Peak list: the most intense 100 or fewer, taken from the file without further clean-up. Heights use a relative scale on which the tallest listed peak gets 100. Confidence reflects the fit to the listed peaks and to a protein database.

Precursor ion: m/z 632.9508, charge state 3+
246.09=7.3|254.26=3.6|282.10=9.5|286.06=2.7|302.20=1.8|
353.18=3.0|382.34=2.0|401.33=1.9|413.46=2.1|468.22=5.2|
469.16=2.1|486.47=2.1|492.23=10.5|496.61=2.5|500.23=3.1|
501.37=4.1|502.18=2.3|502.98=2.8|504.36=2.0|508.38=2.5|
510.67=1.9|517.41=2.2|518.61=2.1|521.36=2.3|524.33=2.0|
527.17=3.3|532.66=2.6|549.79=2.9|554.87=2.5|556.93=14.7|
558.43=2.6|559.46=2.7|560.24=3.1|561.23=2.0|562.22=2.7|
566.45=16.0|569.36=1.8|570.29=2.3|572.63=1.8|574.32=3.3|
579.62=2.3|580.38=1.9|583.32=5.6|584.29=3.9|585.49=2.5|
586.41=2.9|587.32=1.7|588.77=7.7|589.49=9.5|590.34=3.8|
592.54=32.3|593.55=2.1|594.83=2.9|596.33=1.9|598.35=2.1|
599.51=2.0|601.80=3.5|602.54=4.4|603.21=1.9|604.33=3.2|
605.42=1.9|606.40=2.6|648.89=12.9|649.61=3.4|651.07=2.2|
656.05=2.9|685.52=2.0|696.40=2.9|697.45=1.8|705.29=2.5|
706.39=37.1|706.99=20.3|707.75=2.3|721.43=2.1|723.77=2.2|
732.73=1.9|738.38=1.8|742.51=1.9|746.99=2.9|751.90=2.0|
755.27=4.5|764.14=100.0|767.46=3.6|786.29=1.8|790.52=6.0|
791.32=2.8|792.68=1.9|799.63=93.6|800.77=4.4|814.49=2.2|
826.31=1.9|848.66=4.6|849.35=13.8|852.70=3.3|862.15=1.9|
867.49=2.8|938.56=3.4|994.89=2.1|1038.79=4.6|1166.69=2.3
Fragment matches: y2+ +AR 246.09; y4+ +MD 492.23; y9++ 556.93; y10++ +A 592.54; y11++ +L 648.89; y12++ +D 706.39; y13++ +D 764.14; y14++ +A 799.63; y15++ +V 849.35; y15+++ 566.45; b3-H2O+ 282.10; b4-H2O+ 353.18; b5-H2O+ 468.22; b5-H2O+ M+1 469.16
Proposed peptides:
- EAVADDLAEGYRDMDAR - 99%
Modified residues: none
Formula: C77H121N23O31S
Calculated monoisotopic mass: 1895.8320 Da
Precursor error: -0.7 ppm
Bonds covered: 9 of 16
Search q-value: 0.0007
Measured neutral mass: 1895.831 Da

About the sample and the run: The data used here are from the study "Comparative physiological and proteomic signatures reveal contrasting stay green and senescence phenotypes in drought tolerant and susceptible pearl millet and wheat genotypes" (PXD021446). Species in the dataset: Triticum aestivum and [Pennisetum] glaucum subsp. monodii. Digested with trypsin. Data were collected with CID fragmentation on LTQ Orbitrap Elite. Fragments were measured at unit resolution, so match them within 0.5 m/z.